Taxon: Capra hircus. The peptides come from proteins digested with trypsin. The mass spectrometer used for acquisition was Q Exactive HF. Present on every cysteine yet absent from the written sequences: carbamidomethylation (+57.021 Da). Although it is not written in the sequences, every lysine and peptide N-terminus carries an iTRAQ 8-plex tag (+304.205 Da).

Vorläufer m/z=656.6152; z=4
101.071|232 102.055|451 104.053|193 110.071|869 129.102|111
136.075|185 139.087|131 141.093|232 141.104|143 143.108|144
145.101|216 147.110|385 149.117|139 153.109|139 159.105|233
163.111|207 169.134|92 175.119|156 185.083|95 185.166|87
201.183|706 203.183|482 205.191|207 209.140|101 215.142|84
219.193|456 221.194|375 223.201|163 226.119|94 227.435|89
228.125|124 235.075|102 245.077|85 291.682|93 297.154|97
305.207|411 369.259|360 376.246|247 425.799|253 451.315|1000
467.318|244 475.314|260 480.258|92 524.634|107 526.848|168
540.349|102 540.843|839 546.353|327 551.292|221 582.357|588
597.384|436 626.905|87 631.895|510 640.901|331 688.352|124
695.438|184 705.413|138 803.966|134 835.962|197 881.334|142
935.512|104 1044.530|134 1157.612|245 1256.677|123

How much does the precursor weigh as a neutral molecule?
Computed: 2622.432 Da. Method: (m/z − 1.00728) × 4.

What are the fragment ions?
451.315,y1
582.357,y2
291.682,y2^2
695.438,y3
369.259,b1^2
425.799,b2^2
540.843,b4^2
597.384,b5^2
640.901,b6^2
835.962,b9^2
935.512,y5-18
467.318,b3-18^2
631.895,b6-18^2
705.413,b7-18^2
101.071,immonium Q
102.055,immonium E
104.053,immonium M

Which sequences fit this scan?
KLTELSM(+15.99)QDEELMK, probability 0.99

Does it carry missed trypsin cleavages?
n = 1; after K1.

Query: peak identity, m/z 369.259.
m/z 369.259 is due to b1^2, that is, the first residue (K), charge 2+.